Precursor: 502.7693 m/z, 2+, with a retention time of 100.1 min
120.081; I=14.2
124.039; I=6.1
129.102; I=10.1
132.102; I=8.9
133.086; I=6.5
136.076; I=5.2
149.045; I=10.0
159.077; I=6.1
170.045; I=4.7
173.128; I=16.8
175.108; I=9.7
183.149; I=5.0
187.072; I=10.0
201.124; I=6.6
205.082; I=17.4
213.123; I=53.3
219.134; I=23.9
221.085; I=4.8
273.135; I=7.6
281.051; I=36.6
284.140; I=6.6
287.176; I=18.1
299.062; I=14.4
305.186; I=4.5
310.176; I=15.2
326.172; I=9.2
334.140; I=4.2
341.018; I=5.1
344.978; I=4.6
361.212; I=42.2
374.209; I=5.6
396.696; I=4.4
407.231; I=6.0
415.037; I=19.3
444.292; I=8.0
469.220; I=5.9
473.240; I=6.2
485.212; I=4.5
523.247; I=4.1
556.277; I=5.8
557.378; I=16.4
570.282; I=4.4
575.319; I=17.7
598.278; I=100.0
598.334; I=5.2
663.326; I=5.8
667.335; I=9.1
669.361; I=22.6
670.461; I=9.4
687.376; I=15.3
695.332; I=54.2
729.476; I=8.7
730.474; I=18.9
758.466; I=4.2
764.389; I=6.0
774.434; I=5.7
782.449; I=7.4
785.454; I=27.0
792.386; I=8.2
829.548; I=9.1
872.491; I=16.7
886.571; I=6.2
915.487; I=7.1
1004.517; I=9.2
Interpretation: LPVEFTIDA
Certainty: confident
Next best: none close
Modifications: none; Mass error: +1.4 ppm; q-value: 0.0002; Measured neutral mass: 1003.524 Da
Annotation:
120.081; I=14.2 [F immonium]
124.039; I=6.1 [?]
129.102; I=10.1 [?]
132.102; I=8.9 [?]
133.086; I=6.5 [?]
136.076; I=5.2 [?]
149.045; I=10.0 [?]
159.077; I=6.1 [?]
170.045; I=4.7 [?]
173.128; I=16.8 [?]
175.108; I=9.7 [?]
183.149; I=5.0 [a(2)]
187.072; I=10.0 [y(2)-H2O]
201.124; I=6.6 [?]
205.082; I=17.4 [y(2)]
213.123; I=53.3 [?]
219.134; I=23.9 [?]
221.085; I=4.8 [?]
273.135; I=7.6 [?]
281.051; I=36.6 [?]
284.140; I=6.6 [?]
287.176; I=18.1 [?]
299.062; I=14.4 [?]
305.186; I=4.5 [?]
310.176; I=15.2 [?]
326.172; I=9.2 [?]
334.140; I=4.2 [?]
341.018; I=5.1 [?]
344.978; I=4.6 [?]
361.212; I=42.2 [?]
374.209; I=5.6 [?]
396.696; I=4.4 [?]
407.231; I=6.0 [?]
415.037; I=19.3 [?]
444.292; I=8.0 [?]
469.220; I=5.9 [?]
473.240; I=6.2 [?]
485.212; I=4.5 [?]
523.247; I=4.1 [?]
556.277; I=5.8 [?]
557.378; I=16.4 [?]
570.282; I=4.4 [?]
575.319; I=17.7 [?]
598.278; I=100.0 [?]
598.334; I=5.2 [?]
663.326; I=5.8 [?]
667.335; I=9.1 [?]
669.361; I=22.6 [b(6)-H2O]
670.461; I=9.4 [?]
687.376; I=15.3 [b(6)]
695.332; I=54.2 [y(6)]
729.476; I=8.7 [?]
730.474; I=18.9 [?]
758.466; I=4.2 [?]
764.389; I=6.0 [?]
774.434; I=5.7 [?]
782.449; I=7.4 [b(7)-H2O]
785.454; I=27.0 [?]
792.386; I=8.2 [?]
829.548; I=9.1 [?]
872.491; I=16.7 [?]
886.571; I=6.2 [?]
915.487; I=7.1 [b(8)]
1004.517; I=9.2 [?]

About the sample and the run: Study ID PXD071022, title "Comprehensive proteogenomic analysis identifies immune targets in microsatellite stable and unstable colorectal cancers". Sampled organism(s): Homo sapiens. Sample conditions: material: primary tumor tissue (large intestine); clinical group: mucinous adenocarcinoma; extract: HLA class I peptides (W6/32 immunoprecipitation). No enzymatic digestion preceded the measurement of these peptides. The instrument was Orbitrap Ascend.